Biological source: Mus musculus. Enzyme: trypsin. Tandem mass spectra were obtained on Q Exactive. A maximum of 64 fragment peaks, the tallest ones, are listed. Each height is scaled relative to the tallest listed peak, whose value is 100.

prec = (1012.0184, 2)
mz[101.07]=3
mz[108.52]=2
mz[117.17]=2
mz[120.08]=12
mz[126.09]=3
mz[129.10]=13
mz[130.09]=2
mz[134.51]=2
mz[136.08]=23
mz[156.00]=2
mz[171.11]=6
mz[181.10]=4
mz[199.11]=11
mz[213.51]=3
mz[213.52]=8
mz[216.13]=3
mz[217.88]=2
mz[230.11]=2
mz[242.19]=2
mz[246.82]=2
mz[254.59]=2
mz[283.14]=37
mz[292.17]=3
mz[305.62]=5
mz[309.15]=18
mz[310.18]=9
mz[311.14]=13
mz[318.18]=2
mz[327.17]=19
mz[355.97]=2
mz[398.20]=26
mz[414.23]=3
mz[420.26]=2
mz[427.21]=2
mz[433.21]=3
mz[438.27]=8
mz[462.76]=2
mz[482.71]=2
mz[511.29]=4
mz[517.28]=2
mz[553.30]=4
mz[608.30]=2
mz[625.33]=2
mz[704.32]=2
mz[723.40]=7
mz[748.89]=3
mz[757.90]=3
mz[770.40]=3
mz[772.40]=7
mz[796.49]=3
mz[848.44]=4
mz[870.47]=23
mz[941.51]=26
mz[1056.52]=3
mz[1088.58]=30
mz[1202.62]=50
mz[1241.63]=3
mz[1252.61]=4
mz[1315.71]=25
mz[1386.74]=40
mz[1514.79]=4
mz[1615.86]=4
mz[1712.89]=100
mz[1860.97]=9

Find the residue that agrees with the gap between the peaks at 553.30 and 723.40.
A difference of 170.10 is observed; it matches lysine (K) with acetylation, residue mass 170.11.

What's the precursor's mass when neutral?
2022.022 Da, where the mass equals 2 times (m/z − 1.00728).

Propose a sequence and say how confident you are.
YFPTQALNFAFK[Acetyl]DKYK
Match probability: 99%

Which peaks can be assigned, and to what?
y2 +YK at 310.18, y3 +K at 438.27, y4 +D at 553.30, y5 +K[Acetyl] at 723.40, y6 +F at 870.47, y7 +A at 941.51, y8 +F at 1088.58, y9 +N at 1202.62, y10 +L at 1315.71, y11 +A at 1386.74, y12 +Q at 1514.79, y12++ at 757.90, y13 +T at 1615.86, y14 +P at 1712.89, b2 +YF at 311.14, y1-H2O at 129.10, y1-NH3 at 130.09, y2-H2O at 292.17, y3-H2O at 420.26, y12-H2O++ at 748.89, a2 at 283.14, internal-PT-CO at 171.11, internal-PT-H2O at 181.10, internal-PT at 199.11, internal-TQ at 230.11, internal-PTQ-H2O at 309.15, internal-FK[Acetyl] at 318.18, internal-PTQ at 327.17, internal-PTQA at 398.20, internal-K[Acetyl]DK at 414.23, internal-FK[Acetyl]D at 433.21, internal-PTQAL at 511.29, internal-PTQALN at 625.33, immonium Q at 101.07, immonium F at 120.08, immonium K(ac)-NH3 at 126.09, immonium Y at 136.08

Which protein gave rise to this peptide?
ADP/ATP translocase 1 (Slc25a4, P48962), residues 81 to 96 (other genes whose proteins hold it: 2).

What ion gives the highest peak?
The ion y14 accounts for m/z 1712.89: the last 14 residues (PTQALNFAFKDKYK), charge 1+.